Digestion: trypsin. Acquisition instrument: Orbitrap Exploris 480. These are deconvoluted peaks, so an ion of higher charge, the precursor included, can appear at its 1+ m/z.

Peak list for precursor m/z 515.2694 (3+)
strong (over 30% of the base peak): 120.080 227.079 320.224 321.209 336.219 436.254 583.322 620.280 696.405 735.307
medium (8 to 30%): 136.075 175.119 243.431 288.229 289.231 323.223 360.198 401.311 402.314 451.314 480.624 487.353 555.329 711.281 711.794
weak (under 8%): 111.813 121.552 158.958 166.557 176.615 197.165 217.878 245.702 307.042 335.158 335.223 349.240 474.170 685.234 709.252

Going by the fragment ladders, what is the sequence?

A precursor at m/z 515.2694 with charge 3+ means a neutral mass of 1542.786 Da.

y series from the C-terminal end, starting value H2O + H+ (19.018):
y1 175.119: +156.101 = R
y3 360.198: +185.079 = a gap that may be A + N, or G + Q (this step gives no order)
y5 620.280: +260.082 = a gap that may be E + M (this step gives no order)
y6 735.307: +115.027 = D
From the last y ion up to MH+: 808.49 = an unassigned stretch

From the N-terminus, the b series, with one proton (1.007) as its origin:
b1 436.254: +435.247 = M with the terminal +304.21
b2 583.322: +147.068 = F
b3 696.405: +113.083 = L/I

b 696.405 plus y 735.307 differs from the neutral mass plus two protons by 113.09 = L/I

From these steps alone: [TMTpro]-MFLLD(260.082 Da)(185.079 Da)R. Read L as L or I.

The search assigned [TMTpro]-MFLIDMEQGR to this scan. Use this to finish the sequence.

- ME: calculated 260.083, observed 260.082
- QG: calculated 185.080, observed 185.079
The whole peptide comes to 1542.786 Da, against 1542.786 measured.

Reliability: very strong
What each peak is: {"imm(F)": 120.080, "y1": 175.119, "y3": 360.198, "b1": 436.254, "a2": 555.329, "b2": 583.322, "y5": 620.280, "b3": 696.405, "y6": 735.307}